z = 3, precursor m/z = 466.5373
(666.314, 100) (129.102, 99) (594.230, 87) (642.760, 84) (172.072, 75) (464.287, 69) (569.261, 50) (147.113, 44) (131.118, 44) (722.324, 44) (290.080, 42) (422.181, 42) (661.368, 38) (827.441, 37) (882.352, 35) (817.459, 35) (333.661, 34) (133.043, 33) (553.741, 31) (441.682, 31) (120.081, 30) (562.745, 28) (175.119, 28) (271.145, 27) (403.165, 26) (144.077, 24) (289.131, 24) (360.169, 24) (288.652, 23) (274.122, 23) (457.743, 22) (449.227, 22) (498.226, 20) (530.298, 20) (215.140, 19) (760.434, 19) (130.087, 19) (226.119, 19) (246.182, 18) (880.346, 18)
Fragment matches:
| m/z | ion |
|---|---|
| 133.043 | imm(C(cam)) |
| 175.119 | y1 |
| 274.122 | b2 |
| 403.165 | b3 |
| 422.181 | y3 |
| 441.682 | y7(2+) |
| 498.226 | y8(2+) |
| 553.741 | y9-H2O(2+) |
| 562.745 | y9(2+) |
| 594.230 | y5 |
| 642.760 | y10(2+) |
| 722.324 | y6 |
| 882.352 | y7 |
Candidates, best first:
* LC(+57.02)ELC(+57.02)KGDC(+57.02)SR (0.99)
Share of listed intensity explained: 34%
Bond coverage: 8 of 10
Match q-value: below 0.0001
Residues whose order the peaks leave open: G7-D8, C9-S10

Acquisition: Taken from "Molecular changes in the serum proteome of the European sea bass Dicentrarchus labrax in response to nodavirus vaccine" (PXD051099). In terms of species, the sample is from Dicentrarchus labrax. Sample details: material: blood serum. The proteins had been digested by trypsin. Instrument for these spectra: Orbitrap Exploris 480.